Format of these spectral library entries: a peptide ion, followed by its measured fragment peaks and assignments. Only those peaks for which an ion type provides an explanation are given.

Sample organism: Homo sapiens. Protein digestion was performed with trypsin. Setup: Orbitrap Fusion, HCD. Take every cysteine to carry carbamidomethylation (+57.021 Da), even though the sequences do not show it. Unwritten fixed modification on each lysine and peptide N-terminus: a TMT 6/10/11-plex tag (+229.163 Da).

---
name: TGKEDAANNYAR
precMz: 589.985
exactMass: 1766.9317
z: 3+
ms2:
  136.076: 18  # Imm-Y
  158.092: 5  # y1-NH3
  175.119: 38  # y1
  229.129: 7  # y2-NH3
  230.170: 21  # cleaved tag
  331.218: 6  # b1
  437.774: 10  # b4²⁺
  495.287: 100  # b5²⁺
  530.806: 16  # b6²⁺
  566.325: 16  # b7²⁺
  583.982: 20  # prec-H2O³⁺
  584.312: 28  # prec-NH3³⁺
  623.346: 26  # b8²⁺
  637.308: 5  # y5
  671.853: 6  # b9-NH3²⁺
  680.368: 67  # b9²⁺
  708.345: 6  # y6
  719.368: 20  # y11²⁺
  761.899: 22  # b10²⁺
  779.380: 68  # y7
  797.413: 34  # b11²⁺
  894.410: 10  # y8
  1023.455: 8  # y9
Conf.: 0.99

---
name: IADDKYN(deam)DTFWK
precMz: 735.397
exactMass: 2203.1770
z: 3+
ms2:
  230.170: 59  # cleaved tag
  315.259: 14  # a1
  343.254: 21  # b1
  376.276: 25  # y1
  414.292: 10  # b2
  501.305: 8  # b5²⁺
  529.319: 36  # b3
  562.356: 16  # y2
  582.837: 14  # b6²⁺
  636.358: 3  # DKY internal
  640.351: 100  # b7²⁺
  644.346: 31  # b4
  697.865: 42  # b8²⁺
  709.424: 8  # y3
  729.399: 10  # prec-H2O³⁺
  748.387: 5  # b9²⁺
  751.383: 5  # DDKY internal
  780.927: 33  # y8²⁺
  793.446: 3  # y4-NH3
  810.472: 37  # y4
  821.923: 7  # b10²⁺
  838.441: 21  # y9²⁺
  895.953: 5  # y10²⁺
  914.963: 5  # b11²⁺
  925.499: 58  # y5
  931.474: 19  # y11²⁺
  1040.528: 18  # y6
  1203.588: 5  # y7
Conf.: 0.99

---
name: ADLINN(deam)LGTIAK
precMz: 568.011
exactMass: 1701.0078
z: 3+
ms2:
  159.076: 3  # GT internal
  187.144: 5  # TI-CO internal
  201.123: 11  # DL-CO internal
  215.139: 2  # TI internal
  229.118: 2  # DL internal
  230.077: 9  # NN(deam) internal
  230.170: 9  # cleaved tag
  280.702: 2  # y3²⁺
  301.207: 2  # b1
  343.161: 2  # INN(deam) internal
  350.731: 4  # y5-H2O²⁺
  376.276: 34  # y1
  416.234: 20  # b2
  447.313: 100  # y2
  501.323: 3  # a3
  529.318: 55  # b3
  560.397: 34  # y3
  614.408: 5  # a4
  642.403: 56  # b4
  661.445: 11  # y4
  700.456: 16  # y5-H2O
  718.467: 46  # y5
  728.449: 2  # a5
  756.446: 30  # b5
  813.536: 3  # y6-H2O
  831.548: 2  # y6
  854.446: 6  # b6-NH3
  871.473: 47  # b6
  928.569: 2  # y7-H2O
  956.563: 2  # a7
  984.557: 12  # b7
  1041.578: 6  # b8
  1124.615: 10  # b9-H2O
  1142.622: 3  # b9
Conf.: 0.98

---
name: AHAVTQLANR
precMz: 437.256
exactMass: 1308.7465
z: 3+
ms2:
  110.071: 48  # Imm-H
  175.119: 20  # y1
  219.637: 43  # b2²⁺
  230.170: 100  # cleaved tag
  255.155: 23  # b3²⁺
  289.163: 7  # y2
  301.207: 14  # b1
  304.690: 6  # b4²⁺
  346.208: 17  # b5-H2O²⁺
  360.199: 18  # y3
  410.272: 6  # a2
  473.283: 34  # y4
  481.308: 12  # a3
  509.303: 52  # b3
  584.317: 11  # y5-NH3
  601.342: 20  # y5
  608.373: 10  # b4
  691.410: 7  # b5-H2O
  702.390: 48  # y6
  801.458: 8  # y7
Conf.: 0.99

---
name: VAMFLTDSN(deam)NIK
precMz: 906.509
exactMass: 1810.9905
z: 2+
ms2:
  120.080: 6  # Imm-F
  230.170: 78  # cleaved tag
  301.243: 24  # a1
  329.238: 43  # b1
  372.280: 8  # a2
  376.275: 40  # y1
  400.275: 50  # b2
  489.360: 15  # y2
  503.323: 5  # a3
  531.316: 39  # b3
  603.403: 100  # y3
  650.391: 6  # a4
  678.384: 36  # b4
  718.431: 15  # y4
  763.475: 4  # a5
  791.469: 24  # b5
  805.461: 39  # y5
  892.521: 9  # b6
  897.494: 12  # prec-H2O²⁺
  897.993: 16  # prec-NH3²⁺
  920.487: 14  # y6
  1007.544: 38  # b7
  1021.537: 20  # y7
  1094.576: 8  # b8
  1134.620: 18  # y8
  1209.603: 40  # b9
  1281.692: 19  # y9
  1323.640: 8  # b10
  1412.732: 10  # y10
  1483.762: 17  # y11
Conf.: 0.90